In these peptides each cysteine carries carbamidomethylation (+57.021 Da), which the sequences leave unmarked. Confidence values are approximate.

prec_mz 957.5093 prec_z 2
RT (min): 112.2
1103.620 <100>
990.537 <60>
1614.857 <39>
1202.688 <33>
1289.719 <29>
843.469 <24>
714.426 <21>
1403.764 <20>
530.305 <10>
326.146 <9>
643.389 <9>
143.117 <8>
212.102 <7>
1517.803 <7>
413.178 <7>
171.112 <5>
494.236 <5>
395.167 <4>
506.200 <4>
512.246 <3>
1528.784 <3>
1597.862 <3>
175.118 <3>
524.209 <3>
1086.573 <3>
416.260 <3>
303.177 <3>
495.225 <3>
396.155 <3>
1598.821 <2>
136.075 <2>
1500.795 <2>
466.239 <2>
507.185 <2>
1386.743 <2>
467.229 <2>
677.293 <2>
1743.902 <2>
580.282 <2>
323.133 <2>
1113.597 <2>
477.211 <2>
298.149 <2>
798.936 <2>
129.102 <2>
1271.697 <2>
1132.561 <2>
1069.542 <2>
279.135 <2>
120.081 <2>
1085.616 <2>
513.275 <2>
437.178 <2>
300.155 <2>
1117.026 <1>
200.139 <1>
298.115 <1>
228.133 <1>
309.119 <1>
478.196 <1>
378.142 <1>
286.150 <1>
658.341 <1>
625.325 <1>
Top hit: ADIDLPFERAAAIDLAGR
Conf.: fairly confident, 90%
Alternatives: -
PTMs: none | Explained intensity: 12% | Bonds covered: 6 of 17 | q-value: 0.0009 | Taxon: Staphylococcus aureus | Order taken from the database: A1-I3, D4-L5, F7-D14, A16-G17
Ions assigned: {"120.081": "immonium F", "175.118": "y1", "286.150": "y3-NH3", "300.155": "b3", "303.177": "y3", "416.260": "y4", "513.275": "y5-H2O", "625.325": "b6", "798.936": "y15-H2O 2+", "1386.743": "y13", "1614.857": "y15"}

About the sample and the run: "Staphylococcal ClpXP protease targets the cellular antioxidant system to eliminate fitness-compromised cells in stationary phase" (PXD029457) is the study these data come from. The sample analysed here came from Staphylococcus aureus. Cleavage enzyme: trypsin. Instrument for these spectra: Orbitrap Fusion Lumos.